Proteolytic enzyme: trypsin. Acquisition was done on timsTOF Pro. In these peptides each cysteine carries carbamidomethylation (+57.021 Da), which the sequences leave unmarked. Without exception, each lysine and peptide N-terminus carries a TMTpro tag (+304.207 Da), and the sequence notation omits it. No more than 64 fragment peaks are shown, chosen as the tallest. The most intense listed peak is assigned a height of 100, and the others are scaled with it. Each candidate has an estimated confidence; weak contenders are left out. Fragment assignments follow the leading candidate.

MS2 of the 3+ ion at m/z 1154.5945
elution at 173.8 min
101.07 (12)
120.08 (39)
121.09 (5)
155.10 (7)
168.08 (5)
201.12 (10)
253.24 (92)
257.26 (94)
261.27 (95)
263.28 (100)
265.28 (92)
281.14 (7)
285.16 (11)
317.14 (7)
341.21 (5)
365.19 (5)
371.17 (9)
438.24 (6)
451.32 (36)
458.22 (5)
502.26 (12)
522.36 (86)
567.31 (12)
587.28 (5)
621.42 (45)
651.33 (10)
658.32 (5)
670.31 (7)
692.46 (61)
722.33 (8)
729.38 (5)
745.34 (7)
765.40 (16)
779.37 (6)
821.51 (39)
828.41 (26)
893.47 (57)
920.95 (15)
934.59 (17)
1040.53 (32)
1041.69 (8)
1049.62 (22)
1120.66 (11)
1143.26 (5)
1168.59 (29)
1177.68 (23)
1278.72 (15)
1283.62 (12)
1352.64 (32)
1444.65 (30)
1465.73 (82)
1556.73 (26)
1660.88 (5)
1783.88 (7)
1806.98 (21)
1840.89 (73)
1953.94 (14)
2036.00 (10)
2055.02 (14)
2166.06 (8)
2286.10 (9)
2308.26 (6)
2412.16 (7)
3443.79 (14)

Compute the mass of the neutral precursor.
Evaluating 3 × (m/z − 1.00728) gives 3460.762 Da.

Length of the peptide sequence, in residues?
26 residues.

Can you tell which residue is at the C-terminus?
Lysine, i.e. K.

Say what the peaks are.
451.32 [y1 +K], 522.36 [y2 +A], 621.42 [y3 +V], 692.46 [y4 +A], 821.51 [y5 +E], 934.59 [y6 +L], 1049.62 [y7 +D], 1120.66 [y8 +A], 1177.68 [y9 +G], 1278.72 [y10 +T], 1806.98 [y15], 567.31 [b2 +FD], 765.40 [b4 +PT], 893.47 [b5 +Q], 1040.53 [b6 +F], 1168.59 [b7 +Q], 1283.62 [b8 +D], 1556.73 [b10 +CI], 1783.88 [b12 +VQ], 1840.89 [b13 +G], 1953.94 [b14 +L], 2055.02 [b15 +T], 1660.88 [y14-H2O], 2166.06 [b16-H2O], 285.16 [VQG internal], 101.07 [imm Q], 120.08 [imm F]

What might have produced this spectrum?
* FDPTQFQDCIVQGLTETGADLEAVAK (99%)

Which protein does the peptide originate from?
xanthine dehydrogenase (I79_014624, G3HUL2), residues 2856 to 2881; it is shared, with other genes numbering 3.

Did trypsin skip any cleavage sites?
Zero.